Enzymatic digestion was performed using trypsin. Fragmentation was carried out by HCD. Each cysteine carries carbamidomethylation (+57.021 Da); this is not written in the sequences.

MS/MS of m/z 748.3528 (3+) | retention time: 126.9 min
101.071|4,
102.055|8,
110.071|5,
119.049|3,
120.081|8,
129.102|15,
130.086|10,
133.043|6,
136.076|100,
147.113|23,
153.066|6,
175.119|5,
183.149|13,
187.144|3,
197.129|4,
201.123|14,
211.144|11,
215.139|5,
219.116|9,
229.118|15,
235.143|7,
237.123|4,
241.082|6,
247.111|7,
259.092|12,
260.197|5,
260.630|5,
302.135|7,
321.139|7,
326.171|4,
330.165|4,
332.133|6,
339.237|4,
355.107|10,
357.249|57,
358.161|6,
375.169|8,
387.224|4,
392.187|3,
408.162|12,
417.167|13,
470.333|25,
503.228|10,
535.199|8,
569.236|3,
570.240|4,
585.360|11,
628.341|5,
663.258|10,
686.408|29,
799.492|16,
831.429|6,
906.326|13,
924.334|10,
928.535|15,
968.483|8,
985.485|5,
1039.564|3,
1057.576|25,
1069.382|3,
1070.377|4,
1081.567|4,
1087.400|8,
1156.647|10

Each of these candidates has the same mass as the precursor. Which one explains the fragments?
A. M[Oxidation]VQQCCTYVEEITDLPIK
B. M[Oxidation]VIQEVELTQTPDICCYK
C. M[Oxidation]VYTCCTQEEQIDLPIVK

Candidate A. Matched b and y ions stand at 16 for A, 2 for B and 2 for C.

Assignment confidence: 0.99
Labelled peaks: 147.113 = y1, 260.197 = y2, 357.249 = y3, 470.333 = y4, 585.360 = y5, 686.408 = y6, 799.492 = y7, 928.535 = y8, 1057.576 = y9, 1156.647 = y10, 247.111 = b2, 375.169 = b3, 503.228 = b4, 663.258 = b5, 924.334 = b7, 1087.400 = b8, 129.102 = y1-H2O, 130.086 = y1-NH3, 339.237 = y3-H2O, 1039.564 = y9-H2O, 906.326 = b7-H2O, 1069.382 = b8-H2O, 1070.377 = b8-NH3, 219.116 = a2, 183.149 = internal LP-CO, 187.144 = internal IT-CO, 197.129 = internal IT-H2O, 201.123 = internal VE-CO, 211.144 = internal LP, 215.139 = internal IT, 229.118 = internal VE, 241.082 = internal EE-H2O, 259.092 = internal EE, 326.171 = internal DLP, 330.165 = internal ITD, 358.161 = internal VEE, 101.071 = imm(Q), 102.055 = imm(E), 133.043 = imm(C(cam)), 136.076 = imm(Y)